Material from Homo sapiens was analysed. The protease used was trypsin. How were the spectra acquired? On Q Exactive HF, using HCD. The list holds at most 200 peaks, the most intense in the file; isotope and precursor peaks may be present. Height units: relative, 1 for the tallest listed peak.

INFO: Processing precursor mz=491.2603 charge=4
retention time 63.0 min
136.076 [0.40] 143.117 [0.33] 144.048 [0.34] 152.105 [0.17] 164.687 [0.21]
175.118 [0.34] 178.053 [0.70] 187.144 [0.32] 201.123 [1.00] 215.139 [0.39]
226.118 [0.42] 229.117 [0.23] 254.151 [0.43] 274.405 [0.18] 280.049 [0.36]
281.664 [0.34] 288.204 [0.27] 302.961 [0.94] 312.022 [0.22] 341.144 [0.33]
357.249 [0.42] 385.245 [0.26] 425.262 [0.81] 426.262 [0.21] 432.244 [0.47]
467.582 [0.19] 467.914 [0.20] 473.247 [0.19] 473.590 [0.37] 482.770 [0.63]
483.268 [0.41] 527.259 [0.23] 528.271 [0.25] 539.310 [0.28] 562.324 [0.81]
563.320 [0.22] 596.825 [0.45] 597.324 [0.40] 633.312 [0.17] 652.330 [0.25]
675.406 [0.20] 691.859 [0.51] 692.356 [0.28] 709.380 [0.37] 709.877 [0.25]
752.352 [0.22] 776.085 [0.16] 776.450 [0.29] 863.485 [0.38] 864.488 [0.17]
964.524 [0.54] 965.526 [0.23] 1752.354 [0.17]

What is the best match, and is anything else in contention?
LTGIC[+57.0215]PQDITSTLHHLR
Match confidence: 0.99

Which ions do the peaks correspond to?
- y1, 175.12
- y2, 288.20
- y3, 425.26
- y4, 562.32
- y4^2, 281.66
- y5, 675.41
- y6, 776.45
- y7, 863.49
- y7^2, 432.24
- y8, 964.52
- y8^2, 482.77
- y9^2, 539.31
- y10^2, 596.83
- y12^2, 709.38
- b2, 215.14
- b4, 385.25
- y11-NH3^2, 652.33
- b3-H2O, 254.15
- b5-H2O, 527.26
- a2, 187.14
- a4, 357.25
- internal DI-CO, 201.12
- internal PQ, 226.12
- internal DI, 229.12
- internal PQD, 341.14
- y3 13C, 426.26
- y8^2 13C, 483.27
- y10^2 13C, 597.32
- y12^2 13C, 709.88
- y7 13C, 864.49
- y8 13C, 965.53

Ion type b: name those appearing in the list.
b2 and b4.

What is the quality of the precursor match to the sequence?
Against the calculated m/z of 491.2611, the error is -1.6 ppm.

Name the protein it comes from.
Histone acetyltransferase KAT6A (KAT6A, Q92794), residues 719 to 735.